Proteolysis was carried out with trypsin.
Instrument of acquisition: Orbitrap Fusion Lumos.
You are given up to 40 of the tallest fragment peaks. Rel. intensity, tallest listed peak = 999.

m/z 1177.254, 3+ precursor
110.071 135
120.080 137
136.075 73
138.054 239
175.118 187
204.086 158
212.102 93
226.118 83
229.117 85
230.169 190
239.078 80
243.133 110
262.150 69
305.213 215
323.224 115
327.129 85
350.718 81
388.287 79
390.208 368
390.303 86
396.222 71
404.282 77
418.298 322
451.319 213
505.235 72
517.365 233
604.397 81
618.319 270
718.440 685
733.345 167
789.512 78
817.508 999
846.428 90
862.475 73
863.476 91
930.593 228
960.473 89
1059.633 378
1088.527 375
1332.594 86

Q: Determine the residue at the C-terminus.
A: Residue: arginine (R).

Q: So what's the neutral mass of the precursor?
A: 3528.740 Da, calculated as (m/z − 1.00728) × 3.

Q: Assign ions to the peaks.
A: 175.118: y1, 390.208: y3, 505.235: y4, 618.319: y5, 733.345: y6, 846.428: y7, 960.473: y8, 1088.527: y10, 1332.594: y12, 418.298: b1, 517.365: b2, 604.397: b3, 718.440: b4, 817.508: b5, 930.593: b6, 1059.633: b7, 390.303: a1, 789.512: a5, 212.102: internal PN, 229.117: internal LD, 243.133: internal IE, 327.129: internal DPN, 305.213: intact tag

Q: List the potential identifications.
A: [TMTpro]-LVSNVIELLDVDPNDQEEDGANIDLDSQR
Chance of being right: 99%